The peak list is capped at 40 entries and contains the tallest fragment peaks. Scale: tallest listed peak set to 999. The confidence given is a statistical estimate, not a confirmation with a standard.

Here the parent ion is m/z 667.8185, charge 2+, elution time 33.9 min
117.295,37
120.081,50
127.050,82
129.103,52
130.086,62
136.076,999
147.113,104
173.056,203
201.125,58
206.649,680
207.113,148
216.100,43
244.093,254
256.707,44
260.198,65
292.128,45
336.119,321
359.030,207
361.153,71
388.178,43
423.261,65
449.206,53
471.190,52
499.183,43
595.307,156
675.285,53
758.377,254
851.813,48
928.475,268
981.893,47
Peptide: GDAYGIYGDYIK
Reliability: secure
Alternatives: none
Chemical formula: C62H87N13O20; Calculated monoisotopic mass: 1333.6190 Da; Source protein: Sulfhydrogenase 1 subunit alpha (hydA, E7FI44); Residues: 221-232; Species: Pyrococcus furiosus; Measured neutral mass: 1333.622 Da
Annotation:
117.295,37 (?)
120.081,50 (?)
127.050,82 (?)
129.103,52 (y1-H2O)
130.086,62 (y1-NH3)
136.076,999 (immonium Y)
147.113,104 (y1)
173.056,203 (b2)
201.125,58 (?)
206.649,680 (?)
207.113,148 (?)
216.100,43 (a3)
244.093,254 (b3)
256.707,44 (?)
260.198,65 (y2)
292.128,45 (internal AYG)
336.119,321 (internal YGD)
359.030,207 (?)
361.153,71 (?)
388.178,43 (?)
423.261,65 (y3)
449.206,53 (internal IYGD)
471.190,52 (?)
499.183,43 (internal YGDY)
595.307,156 (y5)
675.285,53 (?)
758.377,254 (y6)
851.813,48 (?)
928.475,268 (y8)
981.893,47 (?)

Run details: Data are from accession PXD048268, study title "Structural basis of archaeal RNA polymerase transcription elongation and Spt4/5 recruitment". Taxonomy: Pyrococcus furiosus. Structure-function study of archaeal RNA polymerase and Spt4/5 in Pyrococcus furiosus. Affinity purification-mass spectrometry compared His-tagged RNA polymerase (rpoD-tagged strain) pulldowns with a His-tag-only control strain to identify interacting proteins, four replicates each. Experimental condition: material: His-tag affinity eluate from cell lysate; genotype: His-tagged rpoD (RNA polymerase subunit D); treatment: pulldown bait: His-tagged RNA polymerase; time: 12 hours growth; medium: half-strength SME with yeast extract, peptone, pyruvate; setting: 95 °C, anaerobic. The sample was digested using trypsin. These spectra were measured on Q Exactive HF.